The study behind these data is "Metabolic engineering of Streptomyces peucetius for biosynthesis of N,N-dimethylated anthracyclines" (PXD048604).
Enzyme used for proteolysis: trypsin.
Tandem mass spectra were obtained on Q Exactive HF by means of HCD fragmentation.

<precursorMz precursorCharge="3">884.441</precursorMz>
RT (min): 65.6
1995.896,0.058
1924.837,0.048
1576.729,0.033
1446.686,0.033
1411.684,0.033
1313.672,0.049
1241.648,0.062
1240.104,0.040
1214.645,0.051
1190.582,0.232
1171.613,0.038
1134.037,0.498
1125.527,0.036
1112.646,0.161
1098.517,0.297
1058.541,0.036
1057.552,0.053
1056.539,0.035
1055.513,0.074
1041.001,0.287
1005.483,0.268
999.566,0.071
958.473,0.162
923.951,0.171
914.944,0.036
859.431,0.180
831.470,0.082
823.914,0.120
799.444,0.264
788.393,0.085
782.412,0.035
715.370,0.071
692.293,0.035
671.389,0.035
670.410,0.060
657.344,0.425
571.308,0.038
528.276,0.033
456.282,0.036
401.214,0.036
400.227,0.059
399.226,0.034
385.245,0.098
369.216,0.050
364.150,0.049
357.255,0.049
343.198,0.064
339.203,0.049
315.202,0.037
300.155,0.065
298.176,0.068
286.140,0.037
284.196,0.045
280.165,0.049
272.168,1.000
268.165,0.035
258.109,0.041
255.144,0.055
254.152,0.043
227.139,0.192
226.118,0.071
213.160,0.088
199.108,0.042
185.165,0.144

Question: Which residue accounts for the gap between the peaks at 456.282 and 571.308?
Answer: A residue mass of 115.027, that of aspartate (D), matches the observed gap of 115.026.

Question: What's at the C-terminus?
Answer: The residue is arginine (R).

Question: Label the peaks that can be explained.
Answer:
- 272.168: y2
- 401.214: y3
- 799.444: y6
- 400.227: y6++
- 1171.613: y10
- 1313.672: y12
- 657.344: y12++
- 788.393: y14++
- 823.914: y15++
- 859.431: y16++
- 923.951: y17++
- 1041.001: y19++
- 1098.517: y20++
- 1134.037: y21++
- 1240.104: y23++
- 385.245: b4
- 456.282: b5
- 571.308: b6
- 1005.483: b10
- 1190.582: b23++
- 255.144: y2-NH3
- 782.412: y6-NH3
- 1055.513: y9-NH3
- 1411.684: y13-NH3
- 914.944: y17-H2O++
- 1125.527: y21-NH3++
- 254.152: b3-H2O
- 185.165: int. VI-CO
- 213.160: int. VI
- 258.109: int. ADA
- 284.196: int. AVI
- 300.155: int. IAD
- 364.150: int. AYE
- 399.226: int. VIAD
- 528.276: int. ERIE

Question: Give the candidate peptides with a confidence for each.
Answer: TAVIADAYEAAFDAAVSADERIEPR - confident, 99%

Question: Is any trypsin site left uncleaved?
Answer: Yes: after R21 (1 in all).

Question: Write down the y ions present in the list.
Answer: y2, y3, y6, y10, y12, y14, y15, y16, y17, y19, y20, y21 and y23.

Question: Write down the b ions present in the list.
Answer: b4, b5, b6, b10 and b23.